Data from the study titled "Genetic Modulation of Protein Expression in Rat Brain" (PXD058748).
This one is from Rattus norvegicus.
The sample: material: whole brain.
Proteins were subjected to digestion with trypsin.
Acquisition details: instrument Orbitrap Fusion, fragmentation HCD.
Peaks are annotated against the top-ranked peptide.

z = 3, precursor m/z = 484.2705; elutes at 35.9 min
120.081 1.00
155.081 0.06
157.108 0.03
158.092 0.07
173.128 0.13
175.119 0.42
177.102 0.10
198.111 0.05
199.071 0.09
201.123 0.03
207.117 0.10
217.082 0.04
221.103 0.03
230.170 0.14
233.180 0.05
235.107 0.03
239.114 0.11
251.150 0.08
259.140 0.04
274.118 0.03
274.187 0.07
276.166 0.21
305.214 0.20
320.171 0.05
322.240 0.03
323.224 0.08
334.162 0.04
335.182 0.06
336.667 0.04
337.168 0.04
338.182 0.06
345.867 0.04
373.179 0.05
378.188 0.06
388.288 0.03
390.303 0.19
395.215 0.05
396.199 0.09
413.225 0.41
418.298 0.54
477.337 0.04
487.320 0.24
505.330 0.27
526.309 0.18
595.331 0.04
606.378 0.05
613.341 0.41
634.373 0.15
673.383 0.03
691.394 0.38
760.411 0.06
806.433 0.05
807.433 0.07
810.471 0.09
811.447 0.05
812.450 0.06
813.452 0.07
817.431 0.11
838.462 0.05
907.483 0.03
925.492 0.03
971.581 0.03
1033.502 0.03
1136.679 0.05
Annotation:
- 120.08: imm. F
- 157.11: y(1)-H2O
- 158.09: y(1)-NH3
- 173.13: SI-CO internal
- 175.12: y(1)
- 198.11: y(3)-H2O 2+
- 199.07: SE-H2O internal
- 201.12: SI internal
- 207.12: y(3) 2+
- 217.08: SE internal
- 221.10: HT-H2O internal
- 235.11: FS internal
- 239.11: HT internal
- 251.15: IH internal
- 259.14: y(2)-NH3
- 276.17: y(2)
- 305.21: whole tag
- 320.17: SIH-H2O internal
- 338.18: SIH internal
- 390.30: a(1)
- 395.22: y(3)-H2O
- 396.20: y(3)-NH3
- 413.23: y(3)
- 418.30: b(1)
- 477.34: a(2)
- 487.32: b(2)-H2O
- 505.33: b(2)
- 526.31: y(4)
- 595.33: y(5)-H2O
- 606.38: a(3)
- 613.34: y(5)
- 634.37: b(3)
- 673.38: b(4)-H2O
- 691.39: b(4)
- 760.41: y(6)
- 810.47: a(5)
- 817.43: y(7)
- 838.46: b(5)
- 907.48: b(6)-H2O
- 925.49: b(6)
- 1033.50: y(9)
Ranked matches:
1. (tmtpro)-LSEGFSIHTR (0.99)
Modified residues: a TMTpro tag on the N-terminus
Molecular formula: C58[13C]7H104N16[15N]2O19
Precursor mass error: -0.3 ppm
Share of listed intensity explained: 83%
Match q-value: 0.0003
Species: Rattus norvegicus
Measured neutral mass: 1449.790 Da
Residues whose order the peaks leave open: none